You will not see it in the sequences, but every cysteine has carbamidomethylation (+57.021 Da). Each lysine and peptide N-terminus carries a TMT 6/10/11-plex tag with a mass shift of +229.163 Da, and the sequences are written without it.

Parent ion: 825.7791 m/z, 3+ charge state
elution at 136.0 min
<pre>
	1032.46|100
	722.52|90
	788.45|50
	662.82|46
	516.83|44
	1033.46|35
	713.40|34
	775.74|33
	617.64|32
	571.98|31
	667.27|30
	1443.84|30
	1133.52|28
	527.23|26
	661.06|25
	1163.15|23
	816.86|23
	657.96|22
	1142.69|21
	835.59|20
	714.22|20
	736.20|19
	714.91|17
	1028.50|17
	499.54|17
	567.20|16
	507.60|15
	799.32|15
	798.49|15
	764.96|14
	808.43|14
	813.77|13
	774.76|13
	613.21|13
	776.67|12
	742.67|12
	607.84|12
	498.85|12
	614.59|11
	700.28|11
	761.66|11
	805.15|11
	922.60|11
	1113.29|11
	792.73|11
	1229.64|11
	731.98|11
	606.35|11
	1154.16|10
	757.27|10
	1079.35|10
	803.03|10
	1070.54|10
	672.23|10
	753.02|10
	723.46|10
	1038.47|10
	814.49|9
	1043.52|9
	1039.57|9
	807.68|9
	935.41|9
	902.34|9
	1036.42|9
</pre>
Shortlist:
- VGLPW[Trp->Kynurenin]AEGVSLTPM[Oxidation]PEADK (very low, 35%)
Observed mass: 2474.315 Da
Interpreted peaks:
<pre>
	1032.46|100 y7
	722.52|90 b12 2+
	788.45|50 y5
	662.82|46 b11-H2O 2+
	516.83|44 y7 2+
	1033.46|35 y7 iso1
	713.40|34 b12-H2O 2+
	775.74|33 none
	617.64|32 none
	571.98|31 b9 2+
	667.27|30 y10 2+
	1443.84|30 b12
	1133.52|28 y8
	527.23|26 none
	661.06|25 none
	1163.15|23 none
	816.86|23 none
	657.96|22 none
	1142.69|21 b9
	835.59|20 b14-H2O 2+
	714.22|20 none
	736.20|19 none
	714.91|17 none
	1028.50|17 none
	499.54|17 b3
	567.20|16 none
	507.60|15 none
	799.32|15 none
	798.49|15 none
	764.96|14 none
	808.43|14 none
	813.77|13 none
	774.76|13 none
	613.21|13 none
	776.67|12 none
	742.67|12 none
	607.84|12 none
	498.85|12 none
	614.59|11 none
	700.28|11 none
	761.66|11 none
	805.15|11 none
	922.60|11 none
	1113.29|11 none
	792.73|11 none
	1229.64|11 b10
	731.98|11 none
	606.35|11 none
	1154.16|10 none
	757.27|10 none
	1079.35|10 none
	803.03|10 none
	1070.54|10 none
	672.23|10 b11 2+
	753.02|10 none
	723.46|10 none
	1038.47|10 none
	814.49|9 none
	1043.52|9 b8
	1039.57|9 none
	807.68|9 none
	935.41|9 y6
	902.34|9 none
	1036.42|9 none
</pre>

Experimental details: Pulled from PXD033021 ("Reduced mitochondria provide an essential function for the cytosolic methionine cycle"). This sample is of Paratrimastix pyriformis origin. Recorded for this sample: material: cells; tmt channels: differential centrifugation subcellular fractions (LOPIT). Cleaved with trypsin. Fragment spectra were generated by CID and measured on Orbitrap Fusion. Low-resolution MS/MS; allow 0.5 m/z on fragment masses.